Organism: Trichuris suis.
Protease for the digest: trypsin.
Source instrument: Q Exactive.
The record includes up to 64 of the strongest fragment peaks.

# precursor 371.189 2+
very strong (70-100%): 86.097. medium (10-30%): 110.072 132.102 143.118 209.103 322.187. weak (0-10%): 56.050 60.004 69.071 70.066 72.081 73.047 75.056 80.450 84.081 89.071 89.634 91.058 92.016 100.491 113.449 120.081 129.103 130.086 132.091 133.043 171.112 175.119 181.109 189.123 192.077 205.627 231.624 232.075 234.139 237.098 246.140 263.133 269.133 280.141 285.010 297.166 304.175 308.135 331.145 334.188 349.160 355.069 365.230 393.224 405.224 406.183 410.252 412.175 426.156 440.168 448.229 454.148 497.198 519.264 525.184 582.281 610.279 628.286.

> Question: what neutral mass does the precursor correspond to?
740.363 Da, obtained as 2 × (m/z − 1.00728).

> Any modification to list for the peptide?
Modified: yes (carbamidomethylation on C5).

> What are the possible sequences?
IAHAC[Carbamidomethyl]GL
Confidence in the match: 95%

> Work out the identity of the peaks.
  86.097 imm. L/I
  110.072 imm. H
  132.102 y1
  133.043 imm. C(cam)
  171.112 y2-H2O
  181.109 internal AH-CO
  189.123 y2
  209.103 internal AH
  232.075 internal AC[Carbamidomethyl]
  280.141 internal AHA
  304.175 b3-H2O
  322.187 b3
  331.145 y3-H2O
  365.230 a4
  393.224 b4
  426.156 internal HAC[Carbamidomethyl]G
  440.168 internal AHAC[Carbamidomethyl]
  582.281 a6
  610.279 b6
  628.286 y6

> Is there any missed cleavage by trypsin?
Count: 0.

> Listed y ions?
y1, y2 and y6.